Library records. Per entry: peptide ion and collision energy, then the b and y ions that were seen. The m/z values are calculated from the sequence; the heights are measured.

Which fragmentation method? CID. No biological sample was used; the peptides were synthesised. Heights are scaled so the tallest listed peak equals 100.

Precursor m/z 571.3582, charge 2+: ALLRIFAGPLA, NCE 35
(185.128; 2) "b2"
(203.139; 2) "y2"
(298.213; 3) "b3"
(300.192; 12) "y3"
(357.213; 36) "y4"
(357.737; 6) "b6 2+"
(421.766; 1) "b8 2+"
(428.250; 20) "y5"
(454.314; 13) "b4"
(470.292; 54) "b9 2+"
(479.298; 7) "y9 2+"
(526.834; 100) "b10 2+"
(535.840; 10) "y10 2+"
(688.403; 6) "y7"
(714.466; 32) "b6"
(785.503; 74) "b7"
(842.525; 22) "b8"
(844.504; 4) "y8"
(939.577; 9) "b9"
(957.588; 9) "y9"

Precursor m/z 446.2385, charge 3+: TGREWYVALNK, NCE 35
(147.113; 3) "y1"
(159.076; 2) "b2"
(223.142; 5) "y4 2+"
(261.156; 35) "y2"
(272.676; 30) "y5 2+"
(315.178; 23) "b3"
(354.208; 16) "y6 2+"
(374.240; 57) "y3"
(397.185; 77) "b6 2+"
(482.238; 23) "b8 2+"
(538.780; 3) "b9 2+"
(544.345; 100) "y5"
(589.819; 3) "y9 2+"
(595.801; 3) "b10 2+"
(618.330; 9) "y10 2+"
(630.299; 19) "b5"
(707.409; 13) "y6"
(793.363; 41) "b6"
(892.431; 4) "b7"
(893.488; 3) "y7"

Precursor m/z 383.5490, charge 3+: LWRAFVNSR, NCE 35
(159.092; 2) "imm. W"
(175.119; 2) "y1"
(188.601; 2) "y3 2+"
(228.640; 2) "b3 2+"
(238.135; 6) "y4 2+"
(262.151; 8) "y2"
(264.158; 2) "b4 2+"
(300.171; 8) "b2"
(311.669; 3) "y5 2+"
(337.692; 18) "b5 2+"
(347.188; 2) "y6 2+"
(376.194; 61) "y3"
(425.238; 49) "y7 2+"
(444.248; 3) "b7 2+"
(456.272; 3) "b3"
(475.262; 26) "y4"
(518.278; 100) "y8 2+"
(527.309; 3) "b4"
(622.331; 2) "y5"
(674.377; 12) "b5"
(773.446; 2) "b6"

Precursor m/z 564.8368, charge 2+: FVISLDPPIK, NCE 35
(247.144; 48) "b2"
(357.250; 3) "y3"
(360.228; 17) "b3"
(441.768; 32) "y8 2+"
(447.260; 14) "b4"
(454.302; 86) "y4"
(675.371; 45) "b6"
(682.413; 18) "y6"
(769.445; 56) "y7"
(772.424; 1) "b7"
(882.529; 100) "y8"
(981.598; 3) "y9"
(982.561; 8) "b9"

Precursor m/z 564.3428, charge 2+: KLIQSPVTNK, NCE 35
(242.186; 12) "b2"
(261.156; 14) "y2"
(355.270; 20) "b3"
(362.203; 28) "y3"
(434.269; 2) "b8 2+"
(443.753; 5) "y8 2+"
(461.272; 2) "y4"
(483.329; 8) "b4"
(491.290; 2) "b9 2+"
(500.295; 3) "y9 2+"
(558.325; 25) "y5"
(570.361; 3) "b5"
(645.357; 66) "y6"
(667.414; 2) "b6"
(766.482; 35) "b7"
(773.415; 43) "y7"
(867.530; 22) "b8"
(886.499; 100) "y8"
(981.573; 20) "b9"
(999.583; 80) "y9"

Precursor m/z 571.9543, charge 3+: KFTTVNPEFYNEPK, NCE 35
(244.166; 6) "y2"
(276.171; 2) "b2"
(325.661; 3) "y5 2+"
(346.192; 9) "b6 2+"
(373.208; 4) "y3"
(377.218; 3) "b3"
(394.719; 9) "b7 2+"
(399.195; 34) "y6 2+"
(459.240; 73) "b8 2+"
(478.266; 7) "b4"
(487.251; 13) "y4"
(512.243; 90) "y8 2+"
(532.774; 21) "b9 2+"
(577.334; 23) "b5"
(614.306; 6) "b10 2+"
(650.314; 44) "y5"
(669.322; 2) "y11 2+"
(671.327; 5) "b11 2+"
(691.377; 80) "b6"
(719.846; 1) "y12 2+"
(735.849; 21) "b12 2+"
(788.430; 2) "b7"
(793.380; 5) "y13 2+"
(797.383; 100) "y6"
(917.473; 21) "b8"
(926.425; 3) "y7"
(1023.478; 10) "y8"
(1064.541; 2) "b9"

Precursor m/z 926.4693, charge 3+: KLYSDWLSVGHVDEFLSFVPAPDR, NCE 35
(387.199; 4) "y3"
(458.236; 2) "y4"
(555.289; 68) "y5"
(607.309; 5) "b5"
(643.830; 8) "b11 2+"
(654.357; 22) "y6"
(693.364; 7) "b12 2+"
(750.878; 13) "b13 2+"
(793.388; 3) "b6"
(801.425; 22) "y7"
(814.907; 2) "y14 2+"
(815.399; 15) "b14 2+"
(843.418; 7) "y15 2+"
(888.457; 49) "y8"
(892.952; 2) "y16 2+"
(906.472; 7) "b7"
(936.468; 6) "y17 2+"
(945.475; 21) "b16 2+"
(988.991; 19) "b17 2+"
(993.504; 7) "b8"
(1001.541; 14) "y9"
(1062.526; 28) "b18 2+"
(1086.050; 12) "y19 2+"
(1092.572; 7) "b9"
(1112.060; 100) "b19 2+"
(1143.563; 3) "y20 2+"
(1148.610; 9) "y10"
(1149.594; 9) "b10"
(1160.586; 3) "b20 2+"
(1187.079; 7) "y21 2+"
(1196.105; 6) "b21 2+"
(1268.611; 21) "y22 2+"
(1277.652; 6) "y11"
(1286.653; 1) "b11"
(1302.145; 3) "b23 2+"
(1325.153; 16) "y23 2+"
(1392.679; 10) "y12"
(1491.748; 4) "y13"
(1685.828; 1) "y15"